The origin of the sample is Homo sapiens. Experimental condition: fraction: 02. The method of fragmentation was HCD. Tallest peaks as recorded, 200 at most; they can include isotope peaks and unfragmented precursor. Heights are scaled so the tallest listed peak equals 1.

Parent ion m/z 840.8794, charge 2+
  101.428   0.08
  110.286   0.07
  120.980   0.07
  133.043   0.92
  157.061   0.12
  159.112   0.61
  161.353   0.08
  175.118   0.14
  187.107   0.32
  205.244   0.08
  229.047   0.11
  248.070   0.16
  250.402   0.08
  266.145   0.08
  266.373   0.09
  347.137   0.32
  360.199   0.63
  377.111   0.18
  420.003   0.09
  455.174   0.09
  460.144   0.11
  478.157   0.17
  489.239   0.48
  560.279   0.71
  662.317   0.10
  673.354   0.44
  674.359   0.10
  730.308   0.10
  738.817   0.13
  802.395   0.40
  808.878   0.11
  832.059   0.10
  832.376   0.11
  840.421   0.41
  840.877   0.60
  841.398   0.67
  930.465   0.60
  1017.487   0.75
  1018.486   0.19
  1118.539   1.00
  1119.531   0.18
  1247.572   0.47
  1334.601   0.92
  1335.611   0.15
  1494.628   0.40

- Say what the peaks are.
  y10 (1118.539), imm. C(cam) (133.043), y12 (1334.601), y9 (1017.487), y5 (560.279), y3 (360.199), a2 (159.112), p++ (840.877), y8 (930.465), y4 (489.239), y11 (1247.572), y6 (673.354), y7 (802.395), y13 (1494.628), b2 (187.107), b3 (347.137), y9 isotope (1018.486), int C(+57.02)SE (377.111), int C(+57.02)SET (478.157), int C(+57.02)S (248.070), y12 isotope (1335.611), y1 (175.118), y13-H2O++ (738.817), p-NH3++ (832.376), y6 isotope (674.359)

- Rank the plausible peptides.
  #1 SVC(+57.02)SETSQELAEGQR [0.99]

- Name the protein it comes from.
  PDZ and LIM domain protein 5 (PDLIM5, Q96HC4), residues 211 to 225.

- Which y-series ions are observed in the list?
  y1, y3, y4, y5, y6, y7, y8, y9, y10, y11, y12 and y13.

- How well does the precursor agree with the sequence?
  That is an error of +1.3 ppm, since the calculated m/z is 840.8783.

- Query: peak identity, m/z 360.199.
  The peak at m/z 360.199 is assigned to y3, which represents the last 3 residues (GQR), charge 1+.